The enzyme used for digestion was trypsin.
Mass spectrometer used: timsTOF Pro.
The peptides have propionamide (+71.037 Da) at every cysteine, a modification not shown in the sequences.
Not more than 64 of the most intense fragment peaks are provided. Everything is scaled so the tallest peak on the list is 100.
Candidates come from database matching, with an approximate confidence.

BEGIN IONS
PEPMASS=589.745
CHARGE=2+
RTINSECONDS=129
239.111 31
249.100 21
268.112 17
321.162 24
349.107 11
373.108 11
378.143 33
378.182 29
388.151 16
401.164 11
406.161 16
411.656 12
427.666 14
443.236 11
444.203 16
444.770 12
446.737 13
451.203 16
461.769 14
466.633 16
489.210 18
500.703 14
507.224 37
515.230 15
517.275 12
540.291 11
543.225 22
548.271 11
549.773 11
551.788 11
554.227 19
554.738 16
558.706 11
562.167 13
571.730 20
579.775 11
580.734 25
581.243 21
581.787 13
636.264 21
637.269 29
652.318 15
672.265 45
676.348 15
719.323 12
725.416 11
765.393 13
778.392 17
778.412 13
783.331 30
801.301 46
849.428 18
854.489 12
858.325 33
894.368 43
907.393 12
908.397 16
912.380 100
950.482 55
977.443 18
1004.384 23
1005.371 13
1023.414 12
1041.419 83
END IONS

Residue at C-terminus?
Lysine, i.e. K.

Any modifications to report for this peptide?
None.

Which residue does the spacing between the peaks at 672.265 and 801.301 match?
Spacing 129.036 -> glutamate (E), residue mass 129.043.

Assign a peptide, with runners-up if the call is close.
HEEFEEGCK
Confidence in the match: almost certain

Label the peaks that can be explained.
{"321.162": "y2", "378.182": "y3", "507.224": "y4", "636.264": "y5", "783.331": "y6", "912.380": "y7", "1041.419": "y8", "543.225": "b4", "672.265": "b5", "801.301": "b6", "401.164": "b6(2+)", "858.325": "b7", "489.210": "y4-18", "894.368": "y7-18", "1023.414": "y8-18", "249.100": "b2-18", "378.143": "b3-18", "239.111": "a2", "515.230": "a4", "580.734": "parent-18(2+)", "388.151": "EEF-18 internal", "406.161": "EEF internal"}